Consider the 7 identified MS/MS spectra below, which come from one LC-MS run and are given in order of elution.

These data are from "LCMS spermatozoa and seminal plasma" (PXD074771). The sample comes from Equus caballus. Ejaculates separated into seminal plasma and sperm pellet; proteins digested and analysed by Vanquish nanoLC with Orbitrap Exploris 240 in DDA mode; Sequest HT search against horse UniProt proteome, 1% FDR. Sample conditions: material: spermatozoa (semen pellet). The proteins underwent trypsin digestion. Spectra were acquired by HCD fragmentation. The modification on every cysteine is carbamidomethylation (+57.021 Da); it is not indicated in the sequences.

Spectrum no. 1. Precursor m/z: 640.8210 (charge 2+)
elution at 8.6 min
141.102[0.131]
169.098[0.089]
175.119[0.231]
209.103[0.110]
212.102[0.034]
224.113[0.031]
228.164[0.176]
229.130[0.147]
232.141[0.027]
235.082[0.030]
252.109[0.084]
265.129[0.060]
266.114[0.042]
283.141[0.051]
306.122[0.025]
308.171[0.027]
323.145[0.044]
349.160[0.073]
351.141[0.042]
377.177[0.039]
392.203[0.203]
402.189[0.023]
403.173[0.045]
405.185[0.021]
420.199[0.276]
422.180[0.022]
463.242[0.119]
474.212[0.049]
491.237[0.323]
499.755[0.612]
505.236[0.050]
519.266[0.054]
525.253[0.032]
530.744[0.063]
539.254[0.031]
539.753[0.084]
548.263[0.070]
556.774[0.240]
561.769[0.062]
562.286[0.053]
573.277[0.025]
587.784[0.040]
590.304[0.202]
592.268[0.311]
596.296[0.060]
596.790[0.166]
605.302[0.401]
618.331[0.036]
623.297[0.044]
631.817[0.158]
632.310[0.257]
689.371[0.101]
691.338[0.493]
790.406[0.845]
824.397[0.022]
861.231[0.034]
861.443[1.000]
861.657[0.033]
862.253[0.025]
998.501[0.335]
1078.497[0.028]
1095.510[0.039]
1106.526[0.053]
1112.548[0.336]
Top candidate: APNHAVVSQSDR
Probability: 99%
PTMs: none
Error: +0.4 ppm
Peaks accounted for:
141.102	a2
169.098	b2
175.119	y1
209.103	int HA
212.102	int PN
224.113	int NH-CO
252.109	int NH
265.129	b3-H2O
266.114	b3-NH3
283.141	b3
308.171	int HAV
323.145	int NHA
349.160	int PNH
377.177	y3
392.203	a4
402.189	b4-H2O
403.173	b4-NH3
420.199	b4
463.242	a5
474.212	b5-NH3
491.237	b5
499.755	y9 2+
505.236	y4
519.266	int PNHAV
548.263	y10-NH3 2+
556.774	y10 2+
573.277	b6-NH3
590.304	b6
592.268	y5
596.296	y11-H2O 2+
596.790	y11-NH3 2+
605.302	y11 2+
631.817	p-H2O 2+
632.310	p-NH3 2+
689.371	b7
691.338	y6
790.406	y7
861.443	y8
998.501	y9
1095.510	y10-NH3
1106.526	b11
1112.548	y10

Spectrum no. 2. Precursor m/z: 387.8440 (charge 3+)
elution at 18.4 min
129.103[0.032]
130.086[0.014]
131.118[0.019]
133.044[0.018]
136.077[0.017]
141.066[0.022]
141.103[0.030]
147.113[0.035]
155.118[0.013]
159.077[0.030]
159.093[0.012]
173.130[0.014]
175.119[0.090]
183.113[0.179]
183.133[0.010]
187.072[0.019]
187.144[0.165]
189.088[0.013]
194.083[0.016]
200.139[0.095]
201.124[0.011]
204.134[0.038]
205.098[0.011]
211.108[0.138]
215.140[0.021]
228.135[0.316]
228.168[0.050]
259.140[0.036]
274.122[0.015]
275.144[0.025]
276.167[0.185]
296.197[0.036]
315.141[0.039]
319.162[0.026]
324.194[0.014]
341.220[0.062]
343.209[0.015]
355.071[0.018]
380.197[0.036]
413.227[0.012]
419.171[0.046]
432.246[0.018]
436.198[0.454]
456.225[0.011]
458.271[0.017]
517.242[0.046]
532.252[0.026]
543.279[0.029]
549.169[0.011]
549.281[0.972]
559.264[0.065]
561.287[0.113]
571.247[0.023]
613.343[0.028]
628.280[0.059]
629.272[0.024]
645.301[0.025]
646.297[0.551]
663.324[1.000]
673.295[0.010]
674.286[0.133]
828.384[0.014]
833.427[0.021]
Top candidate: GEFGSIDDGHK
Probability: 90%
PTMs: none
Error: +0.3 ppm
Peaks accounted for:
129.103	y1-H2O
130.086	y1-NH3
147.113	y1
159.077	a2
187.072	b2
456.225	y4
571.247	y5
828.384	y8

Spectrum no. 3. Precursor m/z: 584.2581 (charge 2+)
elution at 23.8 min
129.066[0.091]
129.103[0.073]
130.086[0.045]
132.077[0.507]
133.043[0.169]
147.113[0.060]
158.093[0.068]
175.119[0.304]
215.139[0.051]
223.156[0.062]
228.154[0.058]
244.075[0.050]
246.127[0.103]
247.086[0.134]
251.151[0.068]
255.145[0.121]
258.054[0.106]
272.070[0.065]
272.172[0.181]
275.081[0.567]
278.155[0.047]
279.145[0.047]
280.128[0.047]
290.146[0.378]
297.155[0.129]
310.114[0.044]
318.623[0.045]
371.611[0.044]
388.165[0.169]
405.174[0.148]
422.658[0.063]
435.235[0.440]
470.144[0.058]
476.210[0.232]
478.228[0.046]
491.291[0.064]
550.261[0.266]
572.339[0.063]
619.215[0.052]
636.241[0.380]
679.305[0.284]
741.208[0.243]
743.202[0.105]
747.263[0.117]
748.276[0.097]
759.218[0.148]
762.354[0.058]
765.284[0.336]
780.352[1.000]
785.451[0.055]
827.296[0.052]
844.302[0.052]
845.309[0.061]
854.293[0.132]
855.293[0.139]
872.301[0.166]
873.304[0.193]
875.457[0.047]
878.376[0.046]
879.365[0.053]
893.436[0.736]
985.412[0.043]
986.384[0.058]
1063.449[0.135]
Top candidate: NCLTEDYPR
Probability: 99%
PTMs: only the fixed ones
Error: -0.8 ppm
Peaks accounted for:
133.043	immonium C(cam)
158.093	y1-NH3
175.119	y1
215.139	int LT
247.086	a2
255.145	y2-NH3
258.054	b2-NH3
272.172	y2
275.081	b2
388.165	b3
435.235	y3
550.261	y4
679.305	y5
780.352	y6
893.436	y7
Apparently also in the isolation window: ECCHGDLLECADDR/3 at m/z 583.89, with y2 290.146, y3 405.174, y4 476.210, y5 636.241, b6 759.218, y6 765.284, b7 872.301

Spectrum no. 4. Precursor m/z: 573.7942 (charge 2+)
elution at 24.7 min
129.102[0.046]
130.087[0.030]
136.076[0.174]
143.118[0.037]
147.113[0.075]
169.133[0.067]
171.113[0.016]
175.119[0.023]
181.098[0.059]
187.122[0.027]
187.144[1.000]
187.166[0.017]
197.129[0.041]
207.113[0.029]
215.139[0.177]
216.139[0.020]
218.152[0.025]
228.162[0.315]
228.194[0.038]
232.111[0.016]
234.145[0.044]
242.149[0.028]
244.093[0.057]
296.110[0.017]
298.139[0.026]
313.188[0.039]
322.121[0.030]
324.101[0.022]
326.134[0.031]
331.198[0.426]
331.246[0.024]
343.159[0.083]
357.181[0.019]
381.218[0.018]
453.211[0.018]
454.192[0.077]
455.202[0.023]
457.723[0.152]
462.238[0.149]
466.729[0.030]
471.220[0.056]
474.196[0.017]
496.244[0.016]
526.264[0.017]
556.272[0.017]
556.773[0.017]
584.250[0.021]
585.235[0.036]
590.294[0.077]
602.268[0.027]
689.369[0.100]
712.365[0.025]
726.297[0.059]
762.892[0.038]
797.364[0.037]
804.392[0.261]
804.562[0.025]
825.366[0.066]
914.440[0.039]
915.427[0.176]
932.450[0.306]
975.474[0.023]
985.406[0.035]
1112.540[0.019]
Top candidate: TLQDVQMPSK
Probability: 99%
PTMs: none
Error: -1.1 ppm
Peaks accounted for:
129.102	y1-H2O
130.087	y1-NH3
147.113	y1
187.144	a2
197.129	b2-H2O
215.139	b2
234.145	y2
242.149	int LQ
244.093	int QD
313.188	y3-H2O
331.198	y3
343.159	int QDV
457.723	y8-H2O 2+
462.238	y4
466.729	y8 2+
471.220	int QDVQ
590.294	y5
689.369	y6
804.392	y7
914.440	y8-H2O
915.427	y8-NH3
932.450	y8

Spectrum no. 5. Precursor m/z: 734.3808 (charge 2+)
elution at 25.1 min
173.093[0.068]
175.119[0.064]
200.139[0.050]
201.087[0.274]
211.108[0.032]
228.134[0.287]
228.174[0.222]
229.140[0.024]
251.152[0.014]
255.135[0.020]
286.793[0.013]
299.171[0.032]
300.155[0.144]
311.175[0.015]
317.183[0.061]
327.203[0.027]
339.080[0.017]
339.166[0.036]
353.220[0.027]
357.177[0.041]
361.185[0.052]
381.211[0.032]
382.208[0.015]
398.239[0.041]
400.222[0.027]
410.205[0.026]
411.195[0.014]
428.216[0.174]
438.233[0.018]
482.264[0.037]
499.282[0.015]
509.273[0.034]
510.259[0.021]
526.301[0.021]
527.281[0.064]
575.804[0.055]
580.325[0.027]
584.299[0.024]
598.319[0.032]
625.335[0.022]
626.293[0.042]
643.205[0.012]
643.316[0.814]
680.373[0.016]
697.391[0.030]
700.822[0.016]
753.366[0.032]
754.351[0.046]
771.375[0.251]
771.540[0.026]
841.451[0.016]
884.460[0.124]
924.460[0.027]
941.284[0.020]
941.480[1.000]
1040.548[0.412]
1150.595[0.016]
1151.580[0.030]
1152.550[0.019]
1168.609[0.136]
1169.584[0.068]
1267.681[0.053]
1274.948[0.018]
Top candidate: AEVQVGLQPGQGER
Probability: 99%
PTMs: none
Error: -0.5 ppm
Peaks accounted for:
173.093	a2
175.119	y1
200.139	int VQ-CO
201.087	b2
228.134	int VQ
229.140	int VQ isotope
299.171	int GLQ
300.155	b3
327.203	int VQV
339.166	int EVQ-H2O
357.177	int EVQ
361.185	y3
398.239	int QVGL
400.222	a4
410.205	b4-H2O
428.216	b4
509.273	b5-H2O
510.259	b5-NH3
527.281	b5
575.804	y11-H2O 2+
584.299	b6
625.335	y12-H2O 2+
626.293	y6-NH3
643.316	y6
697.391	b7
753.366	y7-H2O
754.351	y7-NH3
771.375	y7
884.460	y8
924.460	y9-NH3
941.480	y9
1040.548	y10
1150.595	y11-H2O
1151.580	y11-NH3
1168.609	y11
1267.681	y12

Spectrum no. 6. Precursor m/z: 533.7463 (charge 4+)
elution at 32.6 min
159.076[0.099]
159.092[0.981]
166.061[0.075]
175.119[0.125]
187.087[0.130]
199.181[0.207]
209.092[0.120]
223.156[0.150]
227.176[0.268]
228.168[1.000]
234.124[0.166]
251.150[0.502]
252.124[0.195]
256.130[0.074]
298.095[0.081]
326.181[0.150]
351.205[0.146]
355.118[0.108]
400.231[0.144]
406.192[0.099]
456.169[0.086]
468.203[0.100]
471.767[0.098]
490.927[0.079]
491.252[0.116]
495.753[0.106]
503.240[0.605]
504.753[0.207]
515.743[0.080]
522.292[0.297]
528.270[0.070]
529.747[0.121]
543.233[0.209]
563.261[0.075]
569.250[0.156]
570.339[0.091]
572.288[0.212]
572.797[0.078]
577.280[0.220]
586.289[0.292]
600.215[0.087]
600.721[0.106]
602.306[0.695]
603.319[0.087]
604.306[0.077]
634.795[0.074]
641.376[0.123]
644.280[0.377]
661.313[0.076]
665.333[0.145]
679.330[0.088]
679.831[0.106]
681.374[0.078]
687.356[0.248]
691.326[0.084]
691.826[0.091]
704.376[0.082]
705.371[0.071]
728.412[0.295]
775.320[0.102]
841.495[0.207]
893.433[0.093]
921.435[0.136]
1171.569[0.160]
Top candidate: LHCSGRPLSYWMTGCHLG
Probability: 90%
PTMs: only the fixed ones
Error: +0.5 ppm
Peaks accounted for:
159.092	immonium W
223.156	a2
251.150	b2
326.181	y3
355.118	int GCH
456.169	int TGCH
468.203	y4-H2O
495.753	b9-H2O 2+
504.753	b9 2+
543.233	y5
577.280	b10-H2O 2+
586.289	b10 2+
644.280	y6
679.330	b11 2+
679.831	b11 2+ isotope
775.320	y7
1171.569	b10

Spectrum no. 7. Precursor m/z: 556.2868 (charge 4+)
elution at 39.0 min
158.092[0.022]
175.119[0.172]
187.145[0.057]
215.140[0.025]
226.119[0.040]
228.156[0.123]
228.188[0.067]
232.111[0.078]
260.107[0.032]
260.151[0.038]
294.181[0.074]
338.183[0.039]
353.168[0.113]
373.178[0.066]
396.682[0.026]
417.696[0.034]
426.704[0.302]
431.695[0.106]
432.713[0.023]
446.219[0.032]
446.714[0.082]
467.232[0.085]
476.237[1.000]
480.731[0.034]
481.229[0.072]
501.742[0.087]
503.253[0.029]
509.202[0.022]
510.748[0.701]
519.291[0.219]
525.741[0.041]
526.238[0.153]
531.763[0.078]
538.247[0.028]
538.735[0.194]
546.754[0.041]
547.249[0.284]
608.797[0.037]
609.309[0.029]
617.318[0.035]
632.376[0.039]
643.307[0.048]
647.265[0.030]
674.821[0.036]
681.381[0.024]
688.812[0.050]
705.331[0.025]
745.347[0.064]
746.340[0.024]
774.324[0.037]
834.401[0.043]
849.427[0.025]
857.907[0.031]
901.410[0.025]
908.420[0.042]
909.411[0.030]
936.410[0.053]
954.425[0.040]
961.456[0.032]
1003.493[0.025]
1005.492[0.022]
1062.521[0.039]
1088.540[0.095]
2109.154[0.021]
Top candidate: ITPPVPCGHFIGPGCLPQFK
Probability: 90%
PTMs: only the fixed ones
Error: +0.2 ppm
Peaks accounted for:
187.145	a2
215.140	b2
260.151	y4 2+
294.181	y2
519.291	y4
632.376	y5
849.427	y7
857.907	y15 2+
1003.493	y9
1088.540	b10-H2O